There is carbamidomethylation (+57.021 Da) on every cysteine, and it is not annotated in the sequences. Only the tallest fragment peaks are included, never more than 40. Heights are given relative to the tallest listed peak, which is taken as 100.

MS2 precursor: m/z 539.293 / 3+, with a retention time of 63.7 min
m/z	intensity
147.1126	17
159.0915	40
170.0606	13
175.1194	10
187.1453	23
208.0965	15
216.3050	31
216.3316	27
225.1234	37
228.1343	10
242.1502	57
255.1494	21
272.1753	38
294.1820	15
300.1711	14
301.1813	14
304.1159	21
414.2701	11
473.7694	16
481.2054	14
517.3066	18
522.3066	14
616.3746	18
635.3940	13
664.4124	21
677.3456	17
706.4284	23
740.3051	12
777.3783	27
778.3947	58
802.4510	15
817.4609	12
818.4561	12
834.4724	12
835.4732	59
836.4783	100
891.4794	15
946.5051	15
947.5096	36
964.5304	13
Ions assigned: 664.4124: y_6, 147.1126: y_1, 301.1813: y_3, 481.2054: b_4, 740.3051: b_6, 414.2701: y_4
Proposed peptides: {"HEVDMQVLHLLGPK": "90%"}
Modified residues: none
Theoretical neutral mass: 1614.8552 Da
Intensity explained: 9%
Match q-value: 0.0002
From protein: Glutamine--tRNA ligase (QARS1, Q3MHH4)
Species: Bos taurus
Observed mass: 1614.857 Da

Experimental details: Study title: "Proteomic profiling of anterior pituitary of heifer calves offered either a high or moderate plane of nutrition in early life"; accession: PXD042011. Taxon: Bos taurus. Experimental condition: material: anterior pituitary; time: 21 weeks of age. Cleaved with trypsin. Instrument and fragmentation method: Q Exactive HF, HCD.